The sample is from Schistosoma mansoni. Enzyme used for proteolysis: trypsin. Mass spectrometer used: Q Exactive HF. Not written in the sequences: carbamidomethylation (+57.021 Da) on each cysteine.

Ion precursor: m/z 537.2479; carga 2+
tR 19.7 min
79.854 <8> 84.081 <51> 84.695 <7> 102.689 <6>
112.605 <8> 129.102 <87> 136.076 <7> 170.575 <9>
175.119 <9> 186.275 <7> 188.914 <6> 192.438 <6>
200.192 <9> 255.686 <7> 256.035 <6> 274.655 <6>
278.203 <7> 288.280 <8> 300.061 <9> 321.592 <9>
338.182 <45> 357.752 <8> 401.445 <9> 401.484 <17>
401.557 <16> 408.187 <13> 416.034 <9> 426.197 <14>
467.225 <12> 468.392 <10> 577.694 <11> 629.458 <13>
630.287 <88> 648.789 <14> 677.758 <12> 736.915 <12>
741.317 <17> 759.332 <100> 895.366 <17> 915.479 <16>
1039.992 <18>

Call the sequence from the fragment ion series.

In neutral form, the 2+ precursor at m/z 537.2479 has a mass of 1072.481 Da.

y series, C-terminal residue first, counted from water plus a proton (19.018):
y1 175.119: +156.101 = R
y2 338.182: +163.063 = Y
y3 467.225: +129.043 = E
y4 630.287: +163.062 = Y
y5 759.332: +129.045 = E
Remaining mass between the last y ion and MH+: 314.16 = possibly K + W, or Q + W

What the steps support is (314.16 Da)EYEYR; they leave the rest open.

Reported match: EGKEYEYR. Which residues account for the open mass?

314.16 Da is EGK, whose residues add up to 314.159.
Peptide mass: 1072.483 Da (calculated).

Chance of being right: 0.99
Fragment ions: 84.081 immonium K-NH3; 136.076 immonium Y; 175.119 y1; 338.182 y2; 426.197 b4-H2O; 467.225 y3; 630.287 y4; 741.317 y5-H2O; 759.332 y5